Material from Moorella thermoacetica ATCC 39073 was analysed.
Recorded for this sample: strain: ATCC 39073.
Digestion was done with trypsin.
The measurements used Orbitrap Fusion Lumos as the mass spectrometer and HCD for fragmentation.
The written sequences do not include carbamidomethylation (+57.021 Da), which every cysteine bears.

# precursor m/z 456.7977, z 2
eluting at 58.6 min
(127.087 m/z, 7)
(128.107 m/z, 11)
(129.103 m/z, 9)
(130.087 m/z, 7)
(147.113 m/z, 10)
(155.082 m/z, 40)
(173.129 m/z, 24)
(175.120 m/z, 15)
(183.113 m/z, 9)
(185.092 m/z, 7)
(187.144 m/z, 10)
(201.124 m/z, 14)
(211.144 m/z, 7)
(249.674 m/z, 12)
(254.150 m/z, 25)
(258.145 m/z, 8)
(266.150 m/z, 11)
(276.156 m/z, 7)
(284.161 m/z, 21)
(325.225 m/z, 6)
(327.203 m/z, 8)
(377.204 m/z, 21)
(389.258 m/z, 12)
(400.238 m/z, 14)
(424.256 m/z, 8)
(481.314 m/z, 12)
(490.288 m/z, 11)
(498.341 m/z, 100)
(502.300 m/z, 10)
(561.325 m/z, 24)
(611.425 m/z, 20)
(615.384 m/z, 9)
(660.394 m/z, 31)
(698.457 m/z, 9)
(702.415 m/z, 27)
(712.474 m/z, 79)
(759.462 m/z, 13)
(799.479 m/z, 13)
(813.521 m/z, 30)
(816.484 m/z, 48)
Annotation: y1 175.120, y4 498.341, y4(2+) 249.674, y5 611.425, y6 712.474, y7 813.521, b2 201.124, y4-17 481.314, b2-18 183.113, b3-18 284.161, a2 173.129, int(LP) 211.144
Best candidate: VTTLPLLR (prob. 0.99)
Molecular formula: C42H77N11O11
Bond coverage: 5 of 7
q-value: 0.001
Order taken from the database: P5-L7